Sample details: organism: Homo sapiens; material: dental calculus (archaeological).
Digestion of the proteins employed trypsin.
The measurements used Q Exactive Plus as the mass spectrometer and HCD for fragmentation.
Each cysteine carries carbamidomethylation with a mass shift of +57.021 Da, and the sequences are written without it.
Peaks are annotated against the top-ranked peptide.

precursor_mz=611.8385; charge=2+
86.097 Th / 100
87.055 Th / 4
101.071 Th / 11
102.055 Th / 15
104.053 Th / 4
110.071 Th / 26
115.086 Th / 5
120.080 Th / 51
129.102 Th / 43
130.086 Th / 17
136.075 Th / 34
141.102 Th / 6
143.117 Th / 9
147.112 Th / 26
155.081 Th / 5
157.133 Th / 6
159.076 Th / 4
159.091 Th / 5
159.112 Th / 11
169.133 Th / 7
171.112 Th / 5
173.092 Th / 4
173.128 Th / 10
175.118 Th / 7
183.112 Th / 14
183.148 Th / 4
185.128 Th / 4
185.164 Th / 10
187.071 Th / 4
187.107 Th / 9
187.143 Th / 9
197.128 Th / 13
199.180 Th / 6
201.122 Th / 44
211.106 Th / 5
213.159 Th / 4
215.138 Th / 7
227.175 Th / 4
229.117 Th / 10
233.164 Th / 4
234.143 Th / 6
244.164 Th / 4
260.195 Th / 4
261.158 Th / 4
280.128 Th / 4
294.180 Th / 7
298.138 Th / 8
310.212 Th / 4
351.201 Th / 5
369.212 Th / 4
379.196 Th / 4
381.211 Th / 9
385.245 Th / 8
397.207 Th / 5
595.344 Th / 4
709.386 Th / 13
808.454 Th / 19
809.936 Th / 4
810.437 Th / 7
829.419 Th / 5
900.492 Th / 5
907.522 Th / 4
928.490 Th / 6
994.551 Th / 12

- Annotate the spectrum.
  {"86.097": "Imm-L/I", "87.055": "Imm-N", "102.055": "a1", "120.080": "Imm-F", "129.102": "y1-H2O", "130.086": "y1-NH3", "147.112": "y1", "159.112": "internal VS-CO", "187.107": "internal VS", "187.143": "internal TL-CO", "197.128": "internal TL-H2O", "201.122": "a2", "211.106": "b2-H2O", "215.138": "internal TL", "229.117": "b2", "233.164": "internal LF-CO", "234.143": "y2", "261.158": "internal LF", "298.138": "b3-H2O", "381.211": "y3", "385.245": "internal VSVV", "397.207": "b4-H2O", "595.344": "y5", "709.386": "y6", "808.454": "y7", "907.522": "y8", "994.551": "y9"}

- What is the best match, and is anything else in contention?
  EVSVVNTLFSK, probability 99%

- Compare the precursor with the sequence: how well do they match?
  Calculated m/z 611.8375 implies an error of +1.6 ppm.

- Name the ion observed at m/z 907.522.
  The ion y8 accounts for m/z 907.522: the last 8 residues (VVNTLFSK), charge 1+.